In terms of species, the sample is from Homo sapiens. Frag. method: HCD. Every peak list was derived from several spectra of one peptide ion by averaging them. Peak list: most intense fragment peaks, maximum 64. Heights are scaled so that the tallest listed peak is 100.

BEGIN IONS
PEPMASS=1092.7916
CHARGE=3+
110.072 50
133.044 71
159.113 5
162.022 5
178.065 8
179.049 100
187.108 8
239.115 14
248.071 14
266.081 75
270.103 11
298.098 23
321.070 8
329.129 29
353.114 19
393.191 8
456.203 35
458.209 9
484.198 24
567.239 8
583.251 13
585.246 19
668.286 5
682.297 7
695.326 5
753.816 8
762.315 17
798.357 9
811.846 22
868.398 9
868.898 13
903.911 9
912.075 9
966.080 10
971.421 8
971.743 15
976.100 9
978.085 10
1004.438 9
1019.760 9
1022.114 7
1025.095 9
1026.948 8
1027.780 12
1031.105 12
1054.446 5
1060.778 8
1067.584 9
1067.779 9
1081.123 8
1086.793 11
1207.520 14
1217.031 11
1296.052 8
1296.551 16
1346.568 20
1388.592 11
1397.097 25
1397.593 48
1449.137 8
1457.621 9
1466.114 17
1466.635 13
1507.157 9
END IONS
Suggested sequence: VSC(cam)HTTC(cam)YRPTC(cam)VISSC(cam)PRPLC(cam)C(cam)ASSC(cam)
Match confidence: firm, 99%
Modifications: carbamidomethylation on C3, carbamidomethylation on C7, carbamidomethylation on C12, carbamidomethylation on C17, carbamidomethylation on C22, carbamidomethylation on C23 and carbamidomethylation on C27
Elemental formula: C129H210N42O44S7
Order not fixed by the main ion series: V1-S2, C3-H4, C7-R9, P10-T11, S15-A24
Explained peaks:
m/z 179.049: y1
m/z 266.081: y2
m/z 353.114: y3
m/z 1296.052: y21^2
m/z 1346.568: y22^2
m/z 1397.097: y23^2
m/z 187.108: b2
m/z 484.198: b4
m/z 585.246: b5
m/z 583.251: b9^2
m/z 682.297: b11^2
m/z 762.315: b12^2
m/z 811.846: b13^2
m/z 868.398: b14^2
m/z 248.071: y2-H2O
m/z 1388.592: y23-NH3^2
m/z 329.129: b3-H2O
m/z 567.239: b5-H2O
m/z 668.286: b6-H2O
m/z 159.113: a2
m/z 456.203: a4
m/z 1086.793: prec-H2O^3
m/z 239.115: int HT
m/z 270.103: int C(cam)H-CO
m/z 298.098: int C(cam)H
m/z 321.070: int C(cam)C(cam)
m/z 458.209: int PTC(cam)V
m/z 110.072: immonium H
m/z 133.044: immonium C(cam)
m/z 868.898: b14^2+i
m/z 1296.551: y21^2+i
m/z 1397.593: y23^2+i